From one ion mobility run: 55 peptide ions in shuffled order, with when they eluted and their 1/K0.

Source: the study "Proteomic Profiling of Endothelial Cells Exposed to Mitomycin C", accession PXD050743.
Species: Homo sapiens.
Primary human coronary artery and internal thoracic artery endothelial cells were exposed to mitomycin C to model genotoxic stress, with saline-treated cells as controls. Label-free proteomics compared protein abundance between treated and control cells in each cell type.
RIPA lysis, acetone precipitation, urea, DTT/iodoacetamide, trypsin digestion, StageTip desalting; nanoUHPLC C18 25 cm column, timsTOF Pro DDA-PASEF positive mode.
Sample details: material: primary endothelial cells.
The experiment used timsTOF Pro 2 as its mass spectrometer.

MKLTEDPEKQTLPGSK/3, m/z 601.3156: 15.8 min, 1/K0 0.865
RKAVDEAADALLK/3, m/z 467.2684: 17.6 min, 1/K0 0.803
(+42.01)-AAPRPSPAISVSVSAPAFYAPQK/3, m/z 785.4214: 46.1 min, 1/K0 1.140
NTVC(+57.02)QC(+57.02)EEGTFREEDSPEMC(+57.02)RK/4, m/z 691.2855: 14.1 min, 1/K0 0.918
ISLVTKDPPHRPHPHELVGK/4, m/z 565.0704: 12.7 min, 1/K0 0.918
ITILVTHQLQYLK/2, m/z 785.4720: 39.9 min, 1/K0 1.120
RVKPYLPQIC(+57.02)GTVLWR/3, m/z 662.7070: 42.3 min, 1/K0 0.904
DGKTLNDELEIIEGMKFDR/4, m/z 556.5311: 50.8 min, 1/K0 0.861
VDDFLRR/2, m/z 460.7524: 14.1 min, 1/K0 0.808
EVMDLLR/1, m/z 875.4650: 39.0 min, 1/K0 1.210
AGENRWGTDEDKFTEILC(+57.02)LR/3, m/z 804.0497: 46.1 min, 1/K0 0.951
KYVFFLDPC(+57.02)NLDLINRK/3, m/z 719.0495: 53.3 min, 1/K0 0.958
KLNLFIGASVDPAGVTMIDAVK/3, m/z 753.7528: 56.0 min, 1/K0 1.011
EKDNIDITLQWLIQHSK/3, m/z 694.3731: 53.2 min, 1/K0 0.949
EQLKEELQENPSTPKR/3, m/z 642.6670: 11.6 min, 1/K0 0.888
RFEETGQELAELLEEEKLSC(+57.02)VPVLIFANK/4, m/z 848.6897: 60.9 min, 1/K0 1.074
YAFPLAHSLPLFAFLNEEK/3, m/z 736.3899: 62.3 min, 1/K0 1.019
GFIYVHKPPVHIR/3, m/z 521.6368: 19.7 min, 1/K0 0.840
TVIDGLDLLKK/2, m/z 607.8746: 38.9 min, 1/K0 0.950
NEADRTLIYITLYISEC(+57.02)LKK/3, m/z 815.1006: 61.4 min, 1/K0 1.047
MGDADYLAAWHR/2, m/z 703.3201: 29.4 min, 1/K0 1.030
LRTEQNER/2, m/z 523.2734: 2.7 min, 1/K0 0.849
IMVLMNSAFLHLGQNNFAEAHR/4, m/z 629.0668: 52.6 min, 1/K0 0.888
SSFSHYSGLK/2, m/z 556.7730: 11.7 min, 1/K0 0.895
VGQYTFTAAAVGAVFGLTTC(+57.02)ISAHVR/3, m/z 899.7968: 62.6 min, 1/K0 1.186
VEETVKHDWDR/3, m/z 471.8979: 9.0 min, 1/K0 0.787
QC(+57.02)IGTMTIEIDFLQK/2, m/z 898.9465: 55.6 min, 1/K0 1.136
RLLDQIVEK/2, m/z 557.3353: 21.4 min, 1/K0 0.884
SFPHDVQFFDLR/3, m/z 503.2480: 46.0 min, 1/K0 0.791
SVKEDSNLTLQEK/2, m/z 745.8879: 11.6 min, 1/K0 1.042
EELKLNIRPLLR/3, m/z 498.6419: 36.2 min, 1/K0 0.830
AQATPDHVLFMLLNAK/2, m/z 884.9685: 56.6 min, 1/K0 1.137
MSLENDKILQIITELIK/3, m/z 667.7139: 63.6 min, 1/K0 0.912
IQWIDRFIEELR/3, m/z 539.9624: 58.3 min, 1/K0 0.816
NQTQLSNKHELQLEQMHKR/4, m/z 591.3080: 10.5 min, 1/K0 0.886
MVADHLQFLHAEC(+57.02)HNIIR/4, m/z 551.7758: 31.4 min, 1/K0 0.822
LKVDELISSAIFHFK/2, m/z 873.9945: 56.8 min, 1/K0 1.193
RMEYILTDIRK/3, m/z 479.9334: 22.8 min, 1/K0 0.775
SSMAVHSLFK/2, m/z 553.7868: 20.8 min, 1/K0 0.898
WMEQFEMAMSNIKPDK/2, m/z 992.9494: 48.6 min, 1/K0 1.249
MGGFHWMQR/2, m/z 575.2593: 23.5 min, 1/K0 0.914
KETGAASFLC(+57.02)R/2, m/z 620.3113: 16.4 min, 1/K0 0.926
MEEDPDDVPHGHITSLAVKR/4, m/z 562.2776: 18.7 min, 1/K0 0.863
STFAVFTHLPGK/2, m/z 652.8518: 35.7 min, 1/K0 0.997
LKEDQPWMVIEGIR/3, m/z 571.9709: 46.5 min, 1/K0 0.815
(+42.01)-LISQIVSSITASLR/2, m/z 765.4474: 64.7 min, 1/K0 1.092
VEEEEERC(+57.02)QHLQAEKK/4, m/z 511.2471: 6.6 min, 1/K0 0.803
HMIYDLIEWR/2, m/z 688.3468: 48.2 min, 1/K0 0.979
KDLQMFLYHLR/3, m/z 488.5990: 34.9 min, 1/K0 0.793
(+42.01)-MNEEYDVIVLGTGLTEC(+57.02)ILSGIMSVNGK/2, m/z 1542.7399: 64.7 min, 1/K0 1.511
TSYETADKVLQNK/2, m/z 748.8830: 14.6 min, 1/K0 1.053
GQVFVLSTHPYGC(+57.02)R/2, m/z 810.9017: 27.4 min, 1/K0 1.107
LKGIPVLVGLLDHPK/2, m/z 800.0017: 50.2 min, 1/K0 1.149
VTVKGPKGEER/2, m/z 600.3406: 6.3 min, 1/K0 0.926
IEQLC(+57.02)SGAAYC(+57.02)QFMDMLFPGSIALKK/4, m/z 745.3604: 61.6 min, 1/K0 0.985